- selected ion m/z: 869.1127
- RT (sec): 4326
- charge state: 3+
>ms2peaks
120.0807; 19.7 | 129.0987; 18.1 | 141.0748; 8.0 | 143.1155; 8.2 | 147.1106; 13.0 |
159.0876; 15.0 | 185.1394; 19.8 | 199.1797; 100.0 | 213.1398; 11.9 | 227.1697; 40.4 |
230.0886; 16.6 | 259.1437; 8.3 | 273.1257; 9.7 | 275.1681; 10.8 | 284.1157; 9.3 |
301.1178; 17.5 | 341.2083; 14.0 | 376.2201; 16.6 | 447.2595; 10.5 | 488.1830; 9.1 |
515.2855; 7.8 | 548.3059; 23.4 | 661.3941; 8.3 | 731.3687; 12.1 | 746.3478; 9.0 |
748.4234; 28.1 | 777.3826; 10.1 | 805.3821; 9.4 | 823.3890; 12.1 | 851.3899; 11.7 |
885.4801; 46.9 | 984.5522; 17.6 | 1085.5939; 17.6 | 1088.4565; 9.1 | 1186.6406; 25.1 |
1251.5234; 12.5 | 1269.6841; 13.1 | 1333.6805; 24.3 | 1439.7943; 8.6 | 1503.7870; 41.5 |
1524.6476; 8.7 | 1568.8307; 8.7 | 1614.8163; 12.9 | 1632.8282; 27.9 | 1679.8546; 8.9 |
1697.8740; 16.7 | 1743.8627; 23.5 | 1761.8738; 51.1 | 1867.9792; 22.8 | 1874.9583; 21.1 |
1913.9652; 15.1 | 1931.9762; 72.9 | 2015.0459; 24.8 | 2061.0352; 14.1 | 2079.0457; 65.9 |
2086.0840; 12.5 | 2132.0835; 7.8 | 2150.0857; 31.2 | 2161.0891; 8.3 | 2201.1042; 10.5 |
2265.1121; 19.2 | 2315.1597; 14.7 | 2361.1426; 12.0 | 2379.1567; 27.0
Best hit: IIN(deam)NAFGIEEGLM(ox)TTVHSITATQK [toss-up]; alternatively IINN(deam)AFGIEEGLM(ox)TTVHSITATQK [toss-up]; alternatively IINNAFGIEEGLM(ox)TTVHSITATQK isolated at M+1 [long shot]
Neutral mass: 2604.316 Da
Peaks accounted for for the first candidate: immonium F at 120.08; y1 at 147.11; a2 at 199.18; y3 at 376.22; y4 at 447.26; y5 at 548.31; y6 at 661.39; b7 at 731.37; y7 at 748.42; y8 at 885.48; y9 at 984.55; y10 at 1085.59; y11 at 1186.64; y12-CH4SO at 1269.68; y12 at 1333.68; y14-CH4SO at 1439.79; y14 at 1503.79; y15-CH4SO at 1568.83; y15-H2O at 1614.82; y15 at 1632.83; y16-CH4SO at 1697.87; y16-H2O at 1743.86; y16 at 1761.87; y18-CH4SO at 1867.98; y17 at 1874.96; y18-H2O at 1913.97; y18 at 1931.98; y19-CH4SO at 2015.05; y19-H2O at 2061.04; y19 at 2079.05; y20-CH4SO at 2086.08; y20-H2O at 2132.08; y20 at 2150.09; y22-CH4SO at 2315.16; y22-H2O at 2361.14; y22 at 2379.16

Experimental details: The proteins underwent trypsin digestion.